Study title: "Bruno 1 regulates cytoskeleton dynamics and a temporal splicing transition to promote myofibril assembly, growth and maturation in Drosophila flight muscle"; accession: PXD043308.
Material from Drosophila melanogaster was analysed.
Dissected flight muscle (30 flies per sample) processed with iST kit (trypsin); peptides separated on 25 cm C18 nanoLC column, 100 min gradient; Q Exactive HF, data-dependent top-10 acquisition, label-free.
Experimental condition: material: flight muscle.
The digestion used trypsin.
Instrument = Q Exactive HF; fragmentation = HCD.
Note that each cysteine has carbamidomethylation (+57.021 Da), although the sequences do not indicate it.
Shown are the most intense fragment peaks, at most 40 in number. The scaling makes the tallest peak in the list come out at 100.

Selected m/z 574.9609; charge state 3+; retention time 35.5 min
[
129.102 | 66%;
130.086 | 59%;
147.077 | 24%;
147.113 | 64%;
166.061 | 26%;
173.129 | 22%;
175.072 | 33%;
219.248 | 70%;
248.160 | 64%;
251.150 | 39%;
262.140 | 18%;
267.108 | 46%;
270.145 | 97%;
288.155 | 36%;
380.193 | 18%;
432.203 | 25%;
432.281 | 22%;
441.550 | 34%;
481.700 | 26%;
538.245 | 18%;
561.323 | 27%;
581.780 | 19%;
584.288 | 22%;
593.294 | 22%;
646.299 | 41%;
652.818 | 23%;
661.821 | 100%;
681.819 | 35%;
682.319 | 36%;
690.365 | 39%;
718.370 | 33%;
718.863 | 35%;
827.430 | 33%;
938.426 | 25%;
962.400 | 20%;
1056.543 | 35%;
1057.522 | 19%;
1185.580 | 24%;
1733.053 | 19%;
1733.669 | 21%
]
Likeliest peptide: SSIIHETQHEEALTK
P(correct): 99%
PTMs: none
Chemical formula: C73H119N21O27
Calculated mass: 1721.8584 Da
Precursor error: +1.4 ppm
Intensity explained: 74%
Protein match: Titin (sls, Q9I7U4)
Protein's organism: Drosophila melanogaster
Precursor neutral mass: 1721.861 Da
Fragment annotation: {"y(1)": 147.113, "y(2)": 248.160, "y(4)": 432.281, "y(5)": 561.323, "y(6)": 690.365, "y(7)": 827.430, "y(9)": 1056.543, "y(10)": 1185.580, "y(10)²⁺": 593.294, "y(11)²⁺": 661.821, "y(12)²⁺": 718.370, "b(2)": 175.072, "b(3)": 288.155, "b(10)²⁺": 581.780, "b(11)²⁺": 646.299, "b(12)²⁺": 681.819, "y(1)-H2O": 129.102, "y(1)-NH3": 130.086, "y(10)-H2O²⁺": 584.288, "y(11)-H2O²⁺": 652.818, "b(3)-H2O": 270.145, "a(2)": 147.077, "internal IH": 251.150, "internal HE": 267.108, "internal IHE": 380.193, "b(12)²⁺ 13C": 682.319}